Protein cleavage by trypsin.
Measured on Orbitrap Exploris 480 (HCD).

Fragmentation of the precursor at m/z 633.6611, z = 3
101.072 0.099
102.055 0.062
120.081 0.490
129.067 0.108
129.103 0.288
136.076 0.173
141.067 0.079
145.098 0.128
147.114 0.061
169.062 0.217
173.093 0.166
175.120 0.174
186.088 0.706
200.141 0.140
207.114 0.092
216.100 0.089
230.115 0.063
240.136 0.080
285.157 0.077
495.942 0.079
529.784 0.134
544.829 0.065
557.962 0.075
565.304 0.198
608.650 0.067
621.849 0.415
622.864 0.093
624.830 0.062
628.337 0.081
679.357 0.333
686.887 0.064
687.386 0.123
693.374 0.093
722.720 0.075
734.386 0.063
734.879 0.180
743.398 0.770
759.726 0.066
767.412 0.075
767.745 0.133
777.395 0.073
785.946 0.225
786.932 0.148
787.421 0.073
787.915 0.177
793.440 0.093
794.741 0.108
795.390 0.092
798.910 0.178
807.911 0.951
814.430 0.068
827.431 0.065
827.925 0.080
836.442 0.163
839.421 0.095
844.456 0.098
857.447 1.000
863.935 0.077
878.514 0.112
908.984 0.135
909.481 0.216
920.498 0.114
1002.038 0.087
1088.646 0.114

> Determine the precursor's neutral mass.
In daltons, 1897.961, from (m/z − 1.00728) × 3.

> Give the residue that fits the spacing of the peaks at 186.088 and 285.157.
Peak-to-peak difference 99.069; matches valine (V), residue mass 99.068.

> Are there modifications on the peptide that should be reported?
No, none.

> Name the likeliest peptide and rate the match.
GQVEQDLAGLGEEELRR
Est. probability: 0.99

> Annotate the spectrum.
  857.447 y15++
  807.911 y14++
  743.398 y13++
  186.088 b2
  621.849 y11++
  679.357 y12++
  169.062 b2-NH3
  565.304 y10++
  734.879 y13-NH3++
  798.910 y14-H2O++
  175.120 y1
  529.784 y9++
  129.067 int. AG
  101.072 imm(Q)
  285.157 b3
  734.386 y13-H2O++
  102.055 imm(E)

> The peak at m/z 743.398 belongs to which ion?
m/z 743.398 is identified as y13++, representing the last 13 residues (QDLAGLGEEELRR), charge 2+.

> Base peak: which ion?
The signal at m/z 857.447 corresponds to y15++, namely the last 15 residues (VEQDLAGLGEEELRR), charge 2+.

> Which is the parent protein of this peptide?
Triosephosphate isomerase (tpiA, A0A8S0WVL2), residues 147 to 163.

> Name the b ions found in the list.
b2 and b3.